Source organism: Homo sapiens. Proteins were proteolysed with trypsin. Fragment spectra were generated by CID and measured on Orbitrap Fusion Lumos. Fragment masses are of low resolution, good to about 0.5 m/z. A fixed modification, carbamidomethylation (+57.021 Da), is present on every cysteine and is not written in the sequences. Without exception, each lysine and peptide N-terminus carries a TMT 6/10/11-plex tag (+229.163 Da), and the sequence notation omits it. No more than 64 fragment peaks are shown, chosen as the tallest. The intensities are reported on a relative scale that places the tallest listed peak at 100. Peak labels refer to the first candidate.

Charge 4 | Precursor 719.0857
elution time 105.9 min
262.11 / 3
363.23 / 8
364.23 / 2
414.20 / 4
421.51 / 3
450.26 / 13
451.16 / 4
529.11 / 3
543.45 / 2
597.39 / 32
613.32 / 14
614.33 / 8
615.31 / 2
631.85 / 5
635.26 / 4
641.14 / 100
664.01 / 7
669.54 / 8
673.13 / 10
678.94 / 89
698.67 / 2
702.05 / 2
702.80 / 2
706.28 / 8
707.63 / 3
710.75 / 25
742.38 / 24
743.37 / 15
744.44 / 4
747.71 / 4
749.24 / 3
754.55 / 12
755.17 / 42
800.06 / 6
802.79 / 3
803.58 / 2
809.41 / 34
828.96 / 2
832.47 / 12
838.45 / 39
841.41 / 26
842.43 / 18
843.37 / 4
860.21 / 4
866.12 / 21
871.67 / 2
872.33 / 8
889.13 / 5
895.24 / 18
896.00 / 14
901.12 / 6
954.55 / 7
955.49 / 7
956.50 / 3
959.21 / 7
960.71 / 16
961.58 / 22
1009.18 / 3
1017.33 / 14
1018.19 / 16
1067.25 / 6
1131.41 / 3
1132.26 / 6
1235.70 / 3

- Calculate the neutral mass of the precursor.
  It comes to 2872.314 Da, via (m/z − 1.00728) × 4.

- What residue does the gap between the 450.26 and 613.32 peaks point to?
  For a gap of 163.06, the match is tyrosine (Y), with residue mass 163.06.

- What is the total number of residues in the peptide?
  The peptide is 23 residues long.

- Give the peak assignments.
  597.39 [b14+++], 841.41 [y7], 742.38 [y6], 895.24 [y16++ or b14++], 960.71 [b15++], 743.37 [y6 13C], 613.32 [y5], 1017.33 [b16++], 450.26 [y4], 754.55 [b18+++], 363.23 [y3], 954.55 [y8], 451.16 [y4 13C], 262.11 [y2], 364.23 [y3 13C]

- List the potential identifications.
  YHFLHSADGEGCANMLVEYSTSR
P(correct): 99%

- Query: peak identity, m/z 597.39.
  m/z 597.39 is identified as b14+++, representing the first 14 residues (YHFLHSADGEGCAN), charge 3+.

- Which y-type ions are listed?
  y2, y3, y4, y5, y6, y7 and y8.